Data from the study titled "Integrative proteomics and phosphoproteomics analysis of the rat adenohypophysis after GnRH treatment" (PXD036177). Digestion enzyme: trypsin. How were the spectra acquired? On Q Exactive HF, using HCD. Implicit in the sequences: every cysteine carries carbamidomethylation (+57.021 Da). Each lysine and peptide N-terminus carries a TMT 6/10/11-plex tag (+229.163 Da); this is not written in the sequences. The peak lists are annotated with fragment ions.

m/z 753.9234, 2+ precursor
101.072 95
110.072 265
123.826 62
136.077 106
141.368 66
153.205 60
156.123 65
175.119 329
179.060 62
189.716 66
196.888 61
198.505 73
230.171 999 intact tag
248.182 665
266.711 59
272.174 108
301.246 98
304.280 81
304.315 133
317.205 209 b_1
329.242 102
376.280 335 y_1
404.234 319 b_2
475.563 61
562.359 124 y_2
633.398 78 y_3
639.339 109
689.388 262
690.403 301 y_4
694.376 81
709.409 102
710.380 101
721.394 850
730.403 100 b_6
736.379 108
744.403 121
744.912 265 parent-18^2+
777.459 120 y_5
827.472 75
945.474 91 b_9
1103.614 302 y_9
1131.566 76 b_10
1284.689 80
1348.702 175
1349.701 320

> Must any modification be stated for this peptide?
No reportable modification.

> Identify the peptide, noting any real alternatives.
1) SSPSAASGAWK (prob. 99%)

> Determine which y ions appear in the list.
y1, y2, y3, y4, y5 and y9.

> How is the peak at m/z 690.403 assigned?
The signal at m/z 690.403 corresponds to y_4, namely the last 4 residues (GAWK), charge 1+.